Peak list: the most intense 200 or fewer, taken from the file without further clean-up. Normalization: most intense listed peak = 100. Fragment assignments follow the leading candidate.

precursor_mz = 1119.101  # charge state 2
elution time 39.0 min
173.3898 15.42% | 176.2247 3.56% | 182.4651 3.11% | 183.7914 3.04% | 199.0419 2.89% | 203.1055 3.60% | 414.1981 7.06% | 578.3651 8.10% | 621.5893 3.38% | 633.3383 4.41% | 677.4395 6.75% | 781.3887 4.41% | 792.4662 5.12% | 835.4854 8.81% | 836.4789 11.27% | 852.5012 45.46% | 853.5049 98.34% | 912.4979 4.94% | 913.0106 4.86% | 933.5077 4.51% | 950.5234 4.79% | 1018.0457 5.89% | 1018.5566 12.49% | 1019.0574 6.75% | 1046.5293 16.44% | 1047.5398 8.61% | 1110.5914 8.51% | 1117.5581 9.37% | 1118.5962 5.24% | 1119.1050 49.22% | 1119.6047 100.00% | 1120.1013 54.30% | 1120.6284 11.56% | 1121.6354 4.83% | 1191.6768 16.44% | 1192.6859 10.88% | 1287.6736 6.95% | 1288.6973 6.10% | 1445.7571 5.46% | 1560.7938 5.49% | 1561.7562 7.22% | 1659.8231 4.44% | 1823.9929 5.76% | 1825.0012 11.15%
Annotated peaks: 203.11 (y2), 414.20 (y4), 1046.53 (y10), 1287.67 (y13), 1445.76 (y15), 1560.79 (y16), 1659.82 (y17), 578.37 (b5), 677.44 (b6), 792.47 (b7), 950.52 (b9), 1191.68 (b12), 1823.99 (b18), 912.50 (b18 2+), 1018.05 (b20 2+), 1110.59 (parent-NH3 2+), 1119.11 (parent 2+), 633.34 (int(PGVEHL)), 1047.54 (y10 iso1), 1119.60 (parent 2+ iso1), 1120.10 (parent 2+ iso2), 1192.69 (b12 iso1), 1825.00 (b18 iso1)
Proposed peptide: LLTHLVDSAGLAPGVEHLPNPS
Posterior probability: 0.90
PTMs: none; Elemental formula: C100H161N27O31; Calculated monoisotopic mass: 2236.1852 Da; Share of listed intensity explained: 57%; Cleavages seen: 7 of 21; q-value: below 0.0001; Taxon: Ferrimicrobium acidiphilum; Precursor neutral mass: 2236.187 Da; Termini: one end was not made by the enzyme

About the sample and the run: The sample was taken from Ferrimicrobium acidiphilum DSM 19497. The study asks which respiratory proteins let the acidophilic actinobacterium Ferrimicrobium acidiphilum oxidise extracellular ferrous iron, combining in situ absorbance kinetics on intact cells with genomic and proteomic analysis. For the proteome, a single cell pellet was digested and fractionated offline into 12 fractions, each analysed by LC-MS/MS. Sample conditions: run type: fraction series; strain: DSM 19497; material: cells; fraction: basic reverse phase fraction 02. The digest was prepared with trypsin. Spectra from Orbitrap Fusion, fragmentation method HCD.